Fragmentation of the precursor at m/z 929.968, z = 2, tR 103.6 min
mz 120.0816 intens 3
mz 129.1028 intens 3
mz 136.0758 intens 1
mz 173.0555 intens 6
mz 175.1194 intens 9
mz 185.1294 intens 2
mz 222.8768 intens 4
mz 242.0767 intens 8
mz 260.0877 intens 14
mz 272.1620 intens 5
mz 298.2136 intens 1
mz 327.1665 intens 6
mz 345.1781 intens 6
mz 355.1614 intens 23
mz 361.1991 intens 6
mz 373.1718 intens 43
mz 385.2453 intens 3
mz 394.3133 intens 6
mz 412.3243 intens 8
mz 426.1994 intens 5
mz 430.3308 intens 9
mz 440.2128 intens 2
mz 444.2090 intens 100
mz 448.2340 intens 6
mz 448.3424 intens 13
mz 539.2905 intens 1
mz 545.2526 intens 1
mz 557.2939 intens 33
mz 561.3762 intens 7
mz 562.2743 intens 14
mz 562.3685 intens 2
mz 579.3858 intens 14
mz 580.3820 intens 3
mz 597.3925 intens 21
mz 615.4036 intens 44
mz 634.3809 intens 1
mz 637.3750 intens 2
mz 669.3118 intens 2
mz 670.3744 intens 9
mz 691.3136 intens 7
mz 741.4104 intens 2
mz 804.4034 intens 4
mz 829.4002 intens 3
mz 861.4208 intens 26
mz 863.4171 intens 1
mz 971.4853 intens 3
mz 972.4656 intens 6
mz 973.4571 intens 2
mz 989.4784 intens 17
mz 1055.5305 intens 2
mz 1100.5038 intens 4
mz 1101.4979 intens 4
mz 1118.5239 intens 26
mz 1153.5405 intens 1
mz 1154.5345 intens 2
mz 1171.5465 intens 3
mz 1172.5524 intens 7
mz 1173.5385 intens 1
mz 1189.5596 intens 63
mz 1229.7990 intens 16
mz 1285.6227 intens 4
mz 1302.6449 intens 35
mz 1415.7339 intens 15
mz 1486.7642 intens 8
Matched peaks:
175.1194 → y1 +R
361.1991 → y2 +W
448.2340 → y3 +S
562.2743 → y4 +N
691.3136 → y5 +E
804.4034 → y6 +L
861.4208 → y7 +G
989.4784 → y8 +Q
1118.5239 → y9 +E
1189.5596 → y10 +A
1302.6449 → y11 +I
1415.7339 → y12 +L
1486.7642 → y13 +A
173.0555 → b1 +[Carbamyl]-E
260.0877 → b2 +S
373.1718 → b3 +L
444.2090 → b4 +A
557.2939 → b5 +L
670.3744 → b6 +I
741.4104 → b7 +A
1055.5305 → b10 +EQG
545.2526 → y4-NH3
1100.5038 → y9-H2O
1101.4979 → y9-NH3
1171.5465 → y10-H2O
1285.6227 → y11-NH3
242.0767 → b2-H2O
355.1614 → b3-H2O
426.1994 → b4-H2O
345.1781 → a3
185.1294 → LA internal
272.1620 → SLA internal
298.2136 → LAL internal
385.2453 → SLAL internal
Best match: [Carbamyl]-ESLALIAEQGLENSWR (confidence 99%)
Modifications: carbamylation on the N-terminus
Formula: C80H127N23O28
Calculated mass: 1857.9221 Da
Bonds covered: 15 of 15
Protein: Alanine--glyoxylate aminotransferase (AGXT, P21549)
Taxon: Homo sapiens
Residues the ladder does not order: none

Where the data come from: The sample derives from Homo sapiens. Conditions of this sample: material: liver tissue; method: LC-MS/MS, Q Exactive HF. Digestion: trypsin. MS2 fragmentation method: HCD.